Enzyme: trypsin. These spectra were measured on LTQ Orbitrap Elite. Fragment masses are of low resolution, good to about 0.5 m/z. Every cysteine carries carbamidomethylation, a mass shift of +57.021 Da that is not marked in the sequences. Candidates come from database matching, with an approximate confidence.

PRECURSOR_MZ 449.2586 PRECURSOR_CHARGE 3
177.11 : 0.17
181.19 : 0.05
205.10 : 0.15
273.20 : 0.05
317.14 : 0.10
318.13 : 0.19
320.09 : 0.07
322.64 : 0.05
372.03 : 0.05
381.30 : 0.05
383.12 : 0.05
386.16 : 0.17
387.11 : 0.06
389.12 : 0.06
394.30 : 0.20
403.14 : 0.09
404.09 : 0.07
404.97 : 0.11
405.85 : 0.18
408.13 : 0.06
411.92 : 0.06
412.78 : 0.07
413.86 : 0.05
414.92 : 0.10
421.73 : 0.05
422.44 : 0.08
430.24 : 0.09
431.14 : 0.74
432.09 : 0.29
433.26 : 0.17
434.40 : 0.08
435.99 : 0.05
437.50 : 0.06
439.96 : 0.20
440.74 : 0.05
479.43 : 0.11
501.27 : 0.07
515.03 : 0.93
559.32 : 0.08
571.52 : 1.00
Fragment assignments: y3 +AAR 317.14, y4 +I 430.24, y5 +E 559.32, y7²⁺ +LR 414.92, y8²⁺ +E 479.43, y9²⁺ +A 515.03, y10²⁺ +I 571.52, b2 +GF 205.10, b3 +I 318.13, b4 +A 389.12, b7²⁺ +ELR 394.30, y7-H2O²⁺ 405.85, a2 177.11
Sequences that fit: {"GFIAELREIAAR": "99%"}
Modified residues: none
Chemical formula: C60H100N18O17
Monoisotopic mass: 1344.7514 Da
Mass error: +1.9 ppm
Share of listed intensity explained: 53%
Backbone bonds with an ion: 7 of 11
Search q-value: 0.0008
Measured neutral mass: 1344.754 Da